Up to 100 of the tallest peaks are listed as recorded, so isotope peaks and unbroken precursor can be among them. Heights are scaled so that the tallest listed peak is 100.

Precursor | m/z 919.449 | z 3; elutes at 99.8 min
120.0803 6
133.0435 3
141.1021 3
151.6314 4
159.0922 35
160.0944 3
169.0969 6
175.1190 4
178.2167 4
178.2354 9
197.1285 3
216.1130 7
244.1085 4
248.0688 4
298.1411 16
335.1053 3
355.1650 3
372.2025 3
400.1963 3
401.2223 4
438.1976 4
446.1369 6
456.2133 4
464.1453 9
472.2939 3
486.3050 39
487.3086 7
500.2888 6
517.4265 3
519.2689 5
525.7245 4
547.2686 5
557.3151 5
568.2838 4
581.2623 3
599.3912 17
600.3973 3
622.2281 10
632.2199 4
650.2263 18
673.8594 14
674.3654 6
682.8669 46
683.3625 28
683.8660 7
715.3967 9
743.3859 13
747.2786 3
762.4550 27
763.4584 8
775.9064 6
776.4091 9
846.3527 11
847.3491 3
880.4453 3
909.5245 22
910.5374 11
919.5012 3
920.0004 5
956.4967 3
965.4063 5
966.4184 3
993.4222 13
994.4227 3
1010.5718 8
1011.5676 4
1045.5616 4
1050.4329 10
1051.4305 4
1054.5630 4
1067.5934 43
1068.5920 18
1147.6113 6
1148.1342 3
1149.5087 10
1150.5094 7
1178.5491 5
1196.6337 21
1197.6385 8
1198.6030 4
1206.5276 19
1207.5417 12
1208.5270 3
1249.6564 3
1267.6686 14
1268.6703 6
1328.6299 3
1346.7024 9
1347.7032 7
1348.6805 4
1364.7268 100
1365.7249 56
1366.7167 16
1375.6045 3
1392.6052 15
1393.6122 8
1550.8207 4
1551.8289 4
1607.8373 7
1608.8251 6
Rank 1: C(cam)SSEWPVFGVGWPAEGTFYLPTIR 0.99
Modifications: carbamidomethylation on C1 | Intensity explained: 83% | Bonds covered: 20 of 23 | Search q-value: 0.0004 | Protein: LOC72520 protein (LOC72520, Q811J2) | Organism: Mus musculus | Neutral mass: 2755.325 Da | Termini: one end was not made by the enzyme
Peak labels: y1 175.1190 | y4 486.3050 | y5 599.3912 | y6 762.4550 | y7 909.5245 | y8 1010.5718 | y9 1067.5934 | y10 1196.6337 | y11 1267.6686 | y12 1364.7268 | y12(2+) 682.8669 | y13 1550.8207 | y13(2+) 775.9064 | y14 1607.8373 | b2 248.0688 | b3 335.1053 | b4 464.1453 | b5 650.2263 | b6 747.2786 | b7 846.3527 | b8 993.4222 | b9 1050.4329 | b10 1149.5087 | b11 1206.5276 | b12 1392.6052 | y11-H2O 1249.6564 | y12-H2O 1346.7024 | y12-H2O(2+) 673.8594 | b4-H2O 446.1369 | b5-H2O 632.2199 | a1 133.0435 | a5 622.2281 | int. PA-CO 141.1021 | int. PA 169.0969 | int. PV 197.1285 | int. GW-CO 216.1130 | int. GW 244.1085 | int. PAE 298.1411 | int. PAEG 355.1650 | int. GVGW 400.1963 | int. PVFG 401.2223 | int. PAEGT 456.2133 | int. PVFGV 500.2888 | F immonium 120.0803 | W immonium 159.0922 | W immonium M+1 160.0944 | y4 M+1 487.3086 | y5 M+1 600.3973 | y12-H2O(2+) M+1 674.3654 | y12(2+) M+1 683.3625 | y12(2+) M+2 683.8660 | y6 M+1 763.4584 | y13(2+) M+1 776.4091 | b7 M+1 847.3491 | b8 M+1 994.4227 | y8 M+1 1011.5676 | b9 M+1 1051.4305 | y9 M+1 1068.5920 | b10 M+1 1150.5094 | y10 M+1 1197.6385 | y11 M+1 1268.6703 | y12-H2O M+1 1347.7032 | y12 M+1 1365.7249 | y12 M+2 1366.7167 | b12 M+1 1393.6122 | y13 M+1 1551.8289

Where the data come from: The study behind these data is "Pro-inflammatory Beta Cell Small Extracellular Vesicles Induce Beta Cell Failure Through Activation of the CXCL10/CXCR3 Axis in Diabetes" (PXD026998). This sample is of Mus musculus origin. Digestion enzyme: trypsin. Spectra from Orbitrap Fusion Lumos, fragmentation method HCD.